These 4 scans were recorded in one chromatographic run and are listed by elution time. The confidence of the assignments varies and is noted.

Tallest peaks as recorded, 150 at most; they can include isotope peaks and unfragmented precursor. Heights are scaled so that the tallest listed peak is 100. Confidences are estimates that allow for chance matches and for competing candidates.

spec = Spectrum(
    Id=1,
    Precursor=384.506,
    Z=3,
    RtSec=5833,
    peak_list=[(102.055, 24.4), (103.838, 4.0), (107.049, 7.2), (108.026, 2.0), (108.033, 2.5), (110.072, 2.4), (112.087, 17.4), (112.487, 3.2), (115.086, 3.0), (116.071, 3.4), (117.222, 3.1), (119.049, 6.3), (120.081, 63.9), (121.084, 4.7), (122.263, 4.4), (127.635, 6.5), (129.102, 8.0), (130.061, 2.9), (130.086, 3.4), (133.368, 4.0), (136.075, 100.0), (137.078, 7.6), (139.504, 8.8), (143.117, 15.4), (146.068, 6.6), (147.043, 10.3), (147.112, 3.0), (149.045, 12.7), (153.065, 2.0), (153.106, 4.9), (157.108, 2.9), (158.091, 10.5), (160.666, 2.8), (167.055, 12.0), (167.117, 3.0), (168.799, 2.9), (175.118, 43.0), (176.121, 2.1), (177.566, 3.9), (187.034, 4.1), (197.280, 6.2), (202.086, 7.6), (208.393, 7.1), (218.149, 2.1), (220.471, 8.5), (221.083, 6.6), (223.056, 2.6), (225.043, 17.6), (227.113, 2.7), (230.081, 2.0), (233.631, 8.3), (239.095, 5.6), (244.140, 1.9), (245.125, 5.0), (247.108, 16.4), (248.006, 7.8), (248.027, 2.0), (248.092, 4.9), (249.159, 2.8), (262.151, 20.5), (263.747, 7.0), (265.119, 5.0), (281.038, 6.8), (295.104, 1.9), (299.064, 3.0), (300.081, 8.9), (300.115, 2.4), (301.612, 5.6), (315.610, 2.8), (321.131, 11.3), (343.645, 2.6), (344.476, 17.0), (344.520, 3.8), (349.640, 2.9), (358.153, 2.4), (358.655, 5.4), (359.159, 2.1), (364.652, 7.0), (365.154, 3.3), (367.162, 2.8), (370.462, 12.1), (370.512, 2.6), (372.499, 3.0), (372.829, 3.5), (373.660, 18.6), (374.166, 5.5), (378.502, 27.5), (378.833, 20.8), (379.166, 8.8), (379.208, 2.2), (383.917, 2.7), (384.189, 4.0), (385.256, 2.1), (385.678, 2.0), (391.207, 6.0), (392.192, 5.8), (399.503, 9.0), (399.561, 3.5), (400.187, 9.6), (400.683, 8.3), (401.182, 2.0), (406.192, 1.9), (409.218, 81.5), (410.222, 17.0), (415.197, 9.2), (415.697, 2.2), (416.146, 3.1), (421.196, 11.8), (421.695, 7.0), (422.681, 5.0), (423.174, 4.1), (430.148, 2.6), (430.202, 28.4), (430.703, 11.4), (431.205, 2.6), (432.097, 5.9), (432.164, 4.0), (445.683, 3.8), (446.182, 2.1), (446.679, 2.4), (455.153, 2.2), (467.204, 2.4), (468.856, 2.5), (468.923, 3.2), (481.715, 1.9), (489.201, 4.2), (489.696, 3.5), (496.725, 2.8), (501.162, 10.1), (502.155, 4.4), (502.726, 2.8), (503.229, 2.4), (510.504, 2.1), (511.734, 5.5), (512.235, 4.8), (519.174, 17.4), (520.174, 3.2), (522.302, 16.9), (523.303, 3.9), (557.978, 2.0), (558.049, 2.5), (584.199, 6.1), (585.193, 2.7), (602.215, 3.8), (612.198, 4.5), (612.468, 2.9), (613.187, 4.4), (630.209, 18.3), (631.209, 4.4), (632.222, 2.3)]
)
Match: EYLGELFSR and a calcium ion in place of two protons (+37.947 Da), position not fixed by the fragments
Assignment confidence: highly likely, 90%
Next best: n/a
Measured neutral mass: 1150.496 Da
Marked peaks:
a1 102.055
imm. R-NH3 112.087
imm. F 120.081
imm. F M+1 121.084
imm. Y 136.075
imm. Y M+1 137.078
y1-H2O 157.108
y1-NH3 158.091
y1 175.118
y1 M+1 176.121
y2-H2O 244.140
y2-NH3 245.125
y2 262.151
a2 265.119
y6-H2O^2 364.652
y6-H2O^2 M+1 365.154
y6^2 373.660
precursor-H2O^3 378.502
precursor-H2O^3 M+1 378.833
precursor-H2O^3 M+2 379.166
y3-H2O 391.207
y3-NH3 392.192
b3 406.192
y3 409.218
y3 M+1 410.222
y7-H2O^2 421.196
y7-H2O^2 M+1 421.695
y7^2 430.202
y7^2 M+1 430.703
y7^2 M+2 431.205
int. YLGE(ca) 501.162
y8-H2O^2 502.726
y8-H2O^2 M+1 503.229
y8^2 511.734
y8^2 M+1 512.235
y4 522.302
y4 M+1 523.303
a5 602.215
b5-H2O 612.198
b5 630.209
b5 M+1 631.209

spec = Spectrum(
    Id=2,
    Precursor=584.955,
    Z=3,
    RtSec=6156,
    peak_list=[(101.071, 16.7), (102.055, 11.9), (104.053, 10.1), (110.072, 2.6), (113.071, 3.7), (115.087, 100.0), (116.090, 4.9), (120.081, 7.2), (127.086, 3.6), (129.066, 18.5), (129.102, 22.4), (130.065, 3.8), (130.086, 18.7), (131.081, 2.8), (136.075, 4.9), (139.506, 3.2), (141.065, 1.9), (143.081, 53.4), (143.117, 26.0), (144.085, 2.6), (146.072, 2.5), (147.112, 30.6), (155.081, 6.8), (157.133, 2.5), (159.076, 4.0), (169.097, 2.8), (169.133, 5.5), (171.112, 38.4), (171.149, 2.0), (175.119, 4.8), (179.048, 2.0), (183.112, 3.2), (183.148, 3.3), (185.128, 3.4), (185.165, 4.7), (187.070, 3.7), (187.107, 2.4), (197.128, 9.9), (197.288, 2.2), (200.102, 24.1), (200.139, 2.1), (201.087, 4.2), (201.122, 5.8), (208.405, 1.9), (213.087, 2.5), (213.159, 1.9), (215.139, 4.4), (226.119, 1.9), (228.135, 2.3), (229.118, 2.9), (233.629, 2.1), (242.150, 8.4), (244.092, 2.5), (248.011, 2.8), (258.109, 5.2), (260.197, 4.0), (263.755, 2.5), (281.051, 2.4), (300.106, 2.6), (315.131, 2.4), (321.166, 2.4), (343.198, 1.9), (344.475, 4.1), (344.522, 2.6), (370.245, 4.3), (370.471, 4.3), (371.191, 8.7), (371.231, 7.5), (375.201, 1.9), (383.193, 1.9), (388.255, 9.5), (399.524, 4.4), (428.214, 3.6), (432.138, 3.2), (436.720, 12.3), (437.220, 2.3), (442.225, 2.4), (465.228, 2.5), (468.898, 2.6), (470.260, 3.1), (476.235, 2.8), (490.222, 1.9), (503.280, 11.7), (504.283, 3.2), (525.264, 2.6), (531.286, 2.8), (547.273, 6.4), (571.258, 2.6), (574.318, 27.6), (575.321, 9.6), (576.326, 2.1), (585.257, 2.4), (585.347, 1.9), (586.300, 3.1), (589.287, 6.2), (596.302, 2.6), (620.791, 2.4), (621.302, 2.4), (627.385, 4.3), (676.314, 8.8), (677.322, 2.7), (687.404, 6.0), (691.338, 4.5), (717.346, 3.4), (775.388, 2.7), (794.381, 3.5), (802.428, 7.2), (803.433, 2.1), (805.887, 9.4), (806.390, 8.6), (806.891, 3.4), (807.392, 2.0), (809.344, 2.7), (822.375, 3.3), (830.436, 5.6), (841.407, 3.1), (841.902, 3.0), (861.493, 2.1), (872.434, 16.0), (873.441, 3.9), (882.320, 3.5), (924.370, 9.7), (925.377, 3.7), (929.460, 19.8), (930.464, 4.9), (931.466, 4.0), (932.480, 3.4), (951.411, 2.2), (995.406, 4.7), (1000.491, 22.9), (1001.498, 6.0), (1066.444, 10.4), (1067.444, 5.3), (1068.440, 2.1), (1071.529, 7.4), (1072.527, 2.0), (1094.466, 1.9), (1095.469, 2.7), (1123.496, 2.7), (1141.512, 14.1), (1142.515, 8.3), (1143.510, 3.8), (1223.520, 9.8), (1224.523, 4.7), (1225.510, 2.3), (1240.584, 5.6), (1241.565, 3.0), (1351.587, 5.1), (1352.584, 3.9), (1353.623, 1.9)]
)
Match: no reliable match
Measured neutral mass: 1751.843 Da

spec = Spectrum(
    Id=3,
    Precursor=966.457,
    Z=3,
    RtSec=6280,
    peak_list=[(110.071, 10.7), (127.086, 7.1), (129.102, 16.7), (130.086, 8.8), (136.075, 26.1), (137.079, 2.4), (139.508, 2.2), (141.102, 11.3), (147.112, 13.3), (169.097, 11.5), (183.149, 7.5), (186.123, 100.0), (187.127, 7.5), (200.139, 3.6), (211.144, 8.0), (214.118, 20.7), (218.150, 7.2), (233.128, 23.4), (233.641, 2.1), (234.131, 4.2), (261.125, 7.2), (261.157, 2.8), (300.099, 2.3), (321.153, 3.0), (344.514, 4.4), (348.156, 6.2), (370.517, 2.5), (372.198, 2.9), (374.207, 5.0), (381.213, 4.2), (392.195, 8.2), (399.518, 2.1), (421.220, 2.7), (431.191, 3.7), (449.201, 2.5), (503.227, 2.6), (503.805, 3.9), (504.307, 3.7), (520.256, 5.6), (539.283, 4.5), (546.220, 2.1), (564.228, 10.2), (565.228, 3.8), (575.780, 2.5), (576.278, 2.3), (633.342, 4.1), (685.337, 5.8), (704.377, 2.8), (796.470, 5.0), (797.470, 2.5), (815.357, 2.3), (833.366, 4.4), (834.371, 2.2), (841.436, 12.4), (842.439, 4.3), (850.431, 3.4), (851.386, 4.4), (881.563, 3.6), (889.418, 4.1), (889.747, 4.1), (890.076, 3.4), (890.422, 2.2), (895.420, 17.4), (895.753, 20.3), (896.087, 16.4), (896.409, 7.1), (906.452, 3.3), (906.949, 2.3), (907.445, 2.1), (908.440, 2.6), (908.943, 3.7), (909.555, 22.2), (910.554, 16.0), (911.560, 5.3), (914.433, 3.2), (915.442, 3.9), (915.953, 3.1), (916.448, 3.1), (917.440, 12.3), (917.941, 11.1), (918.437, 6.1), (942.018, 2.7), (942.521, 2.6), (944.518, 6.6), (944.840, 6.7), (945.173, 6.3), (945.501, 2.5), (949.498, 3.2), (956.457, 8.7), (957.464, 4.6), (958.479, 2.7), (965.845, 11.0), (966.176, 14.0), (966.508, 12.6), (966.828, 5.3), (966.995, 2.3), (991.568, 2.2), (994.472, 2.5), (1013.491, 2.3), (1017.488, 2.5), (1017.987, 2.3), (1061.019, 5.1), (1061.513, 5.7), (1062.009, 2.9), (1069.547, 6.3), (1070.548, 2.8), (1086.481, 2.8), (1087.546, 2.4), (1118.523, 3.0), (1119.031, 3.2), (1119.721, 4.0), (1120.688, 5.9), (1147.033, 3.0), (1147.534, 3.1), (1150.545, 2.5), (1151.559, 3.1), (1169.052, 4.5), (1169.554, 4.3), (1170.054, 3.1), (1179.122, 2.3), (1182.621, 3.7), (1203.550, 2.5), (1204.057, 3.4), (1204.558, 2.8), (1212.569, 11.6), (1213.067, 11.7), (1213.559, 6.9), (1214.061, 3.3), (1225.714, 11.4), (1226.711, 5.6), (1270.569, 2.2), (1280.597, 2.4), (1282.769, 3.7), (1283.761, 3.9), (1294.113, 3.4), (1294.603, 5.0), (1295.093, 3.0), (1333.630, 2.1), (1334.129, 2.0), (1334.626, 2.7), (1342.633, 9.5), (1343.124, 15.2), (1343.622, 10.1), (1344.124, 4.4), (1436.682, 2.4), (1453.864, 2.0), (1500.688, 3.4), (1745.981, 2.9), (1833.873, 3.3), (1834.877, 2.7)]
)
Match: NVPYSTDSTVPSASASELIDHALQMNK plus a sodium ion in place of a proton (+21.982 Da), site not determined
Assignment confidence: highly likely, 90%
Next best: n/a
Measured neutral mass: 2896.349 Da
Marked peaks:
imm. H 110.071
y1-H2O 129.102
y1-NH3 130.086
imm. Y 136.075
imm. Y M+1 137.079
y1 147.112
a2 186.123
a2 M+1 187.127
b2 214.118
int. PY-CO 233.128
int. PY-CO M+1 234.131
int. PY 261.125
y2 261.157
int. PYS 348.156
y3 392.195
y7^2 421.220
int. PYST 449.201
y4-NH3 503.227
y4 520.256
int. PYSTD 564.228
int. PYSTD M+1 565.228
y5 633.342
y6 704.377
y7 841.436
y7 M+1 842.439
y25^3 895.420
y25^3 M+1 895.753
y25^3 M+2 896.087
y17-H2O^2 908.440
y17-NH3^2 908.943
y17^2 917.440
y17^2 M+1 917.941
y17^2 M+2 918.437
y8 956.457
y8 M+1 957.464
y18-NH3^2 958.479
y19^2 1017.488
y19^2 M+1 1017.987
y20^2 1061.019
y20^2 M+1 1061.513
y20^2 M+2 1062.009
y9 1069.547
y9 M+1 1070.548
y21^2 1118.523
y21^2 M+1 1119.031
y22^2 1169.052
y22^2 M+1 1169.554
y22^2 M+2 1170.054
y10 1182.621
y23-H2O^2 1203.550
y23-H2O^2 M+1 1204.057
y23-H2O^2 M+2 1204.558
y23^2 1212.569
y23^2 M+1 1213.067
y23^2 M+2 1213.559
y23^2 M+3 1214.061
y24^2 1294.113
y11 1333.630
y11 M+1 1334.626
y25^2 1342.633
y25^2 M+1 1343.124
y25^2 M+2 1343.622
y25^2 M+3 1344.124
y17 1833.873
y17 M+1 1834.877

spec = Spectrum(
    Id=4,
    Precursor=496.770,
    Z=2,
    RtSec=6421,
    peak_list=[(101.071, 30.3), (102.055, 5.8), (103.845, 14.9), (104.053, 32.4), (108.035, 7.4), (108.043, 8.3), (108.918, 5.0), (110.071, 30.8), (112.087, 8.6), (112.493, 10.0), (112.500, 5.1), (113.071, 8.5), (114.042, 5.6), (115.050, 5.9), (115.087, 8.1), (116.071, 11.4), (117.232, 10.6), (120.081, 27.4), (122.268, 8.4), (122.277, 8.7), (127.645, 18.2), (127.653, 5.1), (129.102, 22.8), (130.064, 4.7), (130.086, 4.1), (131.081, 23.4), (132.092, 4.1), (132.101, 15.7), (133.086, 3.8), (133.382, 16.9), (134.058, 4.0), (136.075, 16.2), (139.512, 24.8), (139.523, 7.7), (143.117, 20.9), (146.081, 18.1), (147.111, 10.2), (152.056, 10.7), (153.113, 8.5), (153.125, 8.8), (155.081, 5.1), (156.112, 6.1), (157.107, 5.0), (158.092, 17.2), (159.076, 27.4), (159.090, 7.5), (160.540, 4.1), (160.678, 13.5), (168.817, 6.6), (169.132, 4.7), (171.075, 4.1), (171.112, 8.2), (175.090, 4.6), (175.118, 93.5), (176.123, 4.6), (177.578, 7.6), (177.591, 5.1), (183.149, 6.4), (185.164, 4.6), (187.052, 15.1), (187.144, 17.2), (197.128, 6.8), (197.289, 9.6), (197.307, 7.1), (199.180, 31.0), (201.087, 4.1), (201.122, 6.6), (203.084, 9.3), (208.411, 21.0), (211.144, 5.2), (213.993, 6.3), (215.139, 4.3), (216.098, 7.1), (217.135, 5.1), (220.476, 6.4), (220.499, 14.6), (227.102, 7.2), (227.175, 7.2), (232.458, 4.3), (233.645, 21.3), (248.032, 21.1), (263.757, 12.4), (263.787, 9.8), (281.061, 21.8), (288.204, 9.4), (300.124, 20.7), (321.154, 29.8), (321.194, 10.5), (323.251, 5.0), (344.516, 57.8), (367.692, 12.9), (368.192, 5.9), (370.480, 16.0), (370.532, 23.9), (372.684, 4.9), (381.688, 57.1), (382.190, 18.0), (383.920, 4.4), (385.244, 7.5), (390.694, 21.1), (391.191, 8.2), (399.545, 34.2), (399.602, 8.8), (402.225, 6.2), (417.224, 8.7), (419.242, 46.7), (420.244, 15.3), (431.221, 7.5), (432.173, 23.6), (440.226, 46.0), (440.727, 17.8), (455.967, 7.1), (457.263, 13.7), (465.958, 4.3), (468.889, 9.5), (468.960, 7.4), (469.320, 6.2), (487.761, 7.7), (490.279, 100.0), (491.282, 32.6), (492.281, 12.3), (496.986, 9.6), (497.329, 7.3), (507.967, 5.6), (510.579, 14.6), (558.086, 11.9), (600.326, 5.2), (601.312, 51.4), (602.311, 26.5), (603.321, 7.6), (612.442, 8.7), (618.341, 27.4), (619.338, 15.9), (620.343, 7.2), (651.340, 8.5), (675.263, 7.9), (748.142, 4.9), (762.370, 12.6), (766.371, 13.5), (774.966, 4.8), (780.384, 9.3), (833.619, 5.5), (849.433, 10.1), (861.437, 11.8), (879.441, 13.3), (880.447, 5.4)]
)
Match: IISLAPEVL plus a calcium ion in place of two protons (+37.947 Da), site not determined
Assignment confidence: less likely, 30%
Next best: n/a
Measured neutral mass: 991.525 Da
Marked peaks:
y1 132.101
a2 199.180
b2 227.175
precursor-H2O^2 487.761
b7 762.370
y7 766.371
b8 861.437
y8 879.441
y8 M+1 880.447

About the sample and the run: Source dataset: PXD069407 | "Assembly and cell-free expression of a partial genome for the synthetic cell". A multicistronic plasmid carrying several genes relevant to a synthetic cell, forming a partial minimal genome, was expressed in the recombinant PURE cell-free system. Cleavage enzyme: trypsin. Acquired on Q Exactive.